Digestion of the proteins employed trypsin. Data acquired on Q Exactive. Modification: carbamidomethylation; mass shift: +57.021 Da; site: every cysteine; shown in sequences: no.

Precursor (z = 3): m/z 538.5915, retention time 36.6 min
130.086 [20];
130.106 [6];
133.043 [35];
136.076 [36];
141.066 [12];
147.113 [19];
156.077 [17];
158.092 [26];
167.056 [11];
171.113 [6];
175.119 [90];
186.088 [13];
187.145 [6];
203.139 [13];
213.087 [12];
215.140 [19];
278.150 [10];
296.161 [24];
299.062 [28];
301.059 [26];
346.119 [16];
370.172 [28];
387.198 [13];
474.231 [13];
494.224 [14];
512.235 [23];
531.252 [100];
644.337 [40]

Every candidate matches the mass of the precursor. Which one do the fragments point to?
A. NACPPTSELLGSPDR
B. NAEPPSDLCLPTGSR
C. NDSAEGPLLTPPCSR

Answer A: NACPPTSELLGSPDR. The b and y ion matches total 7 for A, 2 for B and 1 for C.

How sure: 99%
Interpreted peaks:
* 175.119 = y1
* 387.198 = y3
* 474.231 = y4
* 531.252 = y5
* 644.337 = y6
* 186.088 = b2
* 346.119 = b3
* 370.172 = y3-NH3
* 158.092 = a2
* 171.113 = int. LG
* 213.087 = int. PD
* 278.150 = int. PPT-H2O
* 296.161 = int. PPT
* 512.235 = int. PPTSE
* 133.043 = imm C(cam)